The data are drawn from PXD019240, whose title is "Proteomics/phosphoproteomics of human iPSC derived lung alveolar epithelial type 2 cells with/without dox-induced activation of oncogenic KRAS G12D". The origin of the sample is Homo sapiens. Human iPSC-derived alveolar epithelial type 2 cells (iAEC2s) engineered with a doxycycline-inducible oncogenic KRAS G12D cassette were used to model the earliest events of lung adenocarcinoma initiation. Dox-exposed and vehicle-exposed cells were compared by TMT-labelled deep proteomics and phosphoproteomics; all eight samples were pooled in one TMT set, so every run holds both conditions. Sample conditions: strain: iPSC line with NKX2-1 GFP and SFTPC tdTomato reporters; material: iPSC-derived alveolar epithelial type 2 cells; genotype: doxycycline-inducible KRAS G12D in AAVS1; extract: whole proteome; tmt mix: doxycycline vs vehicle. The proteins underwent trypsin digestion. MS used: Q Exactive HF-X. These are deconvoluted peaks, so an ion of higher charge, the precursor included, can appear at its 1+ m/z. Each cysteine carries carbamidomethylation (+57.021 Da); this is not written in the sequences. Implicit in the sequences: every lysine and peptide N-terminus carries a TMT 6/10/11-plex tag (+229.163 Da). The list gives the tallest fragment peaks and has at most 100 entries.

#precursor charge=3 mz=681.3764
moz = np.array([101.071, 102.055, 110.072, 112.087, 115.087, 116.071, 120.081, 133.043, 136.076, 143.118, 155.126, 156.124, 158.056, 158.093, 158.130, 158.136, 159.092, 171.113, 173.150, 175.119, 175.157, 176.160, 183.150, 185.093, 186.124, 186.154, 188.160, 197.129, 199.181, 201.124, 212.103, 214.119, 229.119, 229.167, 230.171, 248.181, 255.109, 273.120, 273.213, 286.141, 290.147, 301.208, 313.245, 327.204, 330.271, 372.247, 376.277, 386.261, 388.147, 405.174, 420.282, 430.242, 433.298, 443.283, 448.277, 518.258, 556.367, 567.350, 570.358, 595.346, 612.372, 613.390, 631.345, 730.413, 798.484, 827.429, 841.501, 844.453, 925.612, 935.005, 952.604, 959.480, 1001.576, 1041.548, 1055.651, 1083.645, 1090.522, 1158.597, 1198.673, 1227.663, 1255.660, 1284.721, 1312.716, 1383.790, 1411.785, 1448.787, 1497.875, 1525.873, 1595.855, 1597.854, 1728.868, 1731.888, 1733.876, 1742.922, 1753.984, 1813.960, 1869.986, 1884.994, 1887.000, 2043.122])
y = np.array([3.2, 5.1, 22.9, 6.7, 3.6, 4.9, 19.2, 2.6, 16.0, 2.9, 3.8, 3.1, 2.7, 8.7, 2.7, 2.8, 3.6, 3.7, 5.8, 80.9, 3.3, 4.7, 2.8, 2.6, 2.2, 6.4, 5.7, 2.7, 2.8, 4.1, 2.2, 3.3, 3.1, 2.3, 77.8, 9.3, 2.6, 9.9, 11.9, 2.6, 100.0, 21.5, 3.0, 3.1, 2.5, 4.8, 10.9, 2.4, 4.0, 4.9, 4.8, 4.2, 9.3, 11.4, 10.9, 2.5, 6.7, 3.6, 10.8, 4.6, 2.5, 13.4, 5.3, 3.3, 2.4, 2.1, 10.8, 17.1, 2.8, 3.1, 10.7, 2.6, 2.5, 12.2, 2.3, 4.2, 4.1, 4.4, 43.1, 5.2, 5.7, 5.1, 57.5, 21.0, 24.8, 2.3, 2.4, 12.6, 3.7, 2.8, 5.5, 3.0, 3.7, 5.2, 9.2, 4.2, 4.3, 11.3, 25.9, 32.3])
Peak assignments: {"175.119": "y1 +R", "290.147": "y2 +D", "405.174": "y3 +D", "518.258": "y4 +I", "631.345": "y5 +L", "730.413": "y6 +V", "844.453": "y7 +N", "959.480": "y8 +D", "1090.522": "y9 +M", "301.208": "b1 +A", "448.277": "b2 +F", "595.346": "b3 +F", "952.604": "b4 +K", "1083.645": "b5 +M", "1198.673": "b6 +D", "1312.716": "b7 +N", "1411.785": "b8 +V", "158.093": "y1-NH3", "273.120": "y2-NH3", "388.147": "y3-NH3", "827.429": "y7-NH3", "273.213": "a1", "420.282": "a2", "567.350": "a3", "1055.651": "a5", "1284.721": "a7", "1383.790": "a8", "186.124": "internal NV-CO", "201.124": "internal ID-CO", "214.119": "internal NV", "229.119": "internal ID", "327.204": "internal NVL", "112.087": "R-NH3 immonium", "120.081": "F immonium", "230.171": "whole tag"}
Putative IDs:
1) AFFKMDNVLIDDR, probability 99%
Modified residues: only the fixed ones
Cleavages seen: 12 of 12
Source protein: Peptidyl-prolyl cis-trans isomerase-like 4 (PPIL4, Q8WUA2)
Protein positions: 297-309
Taxon: Homo sapiens
Measured neutral mass: 2041.107 Da
Residues whose order the peaks leave open: none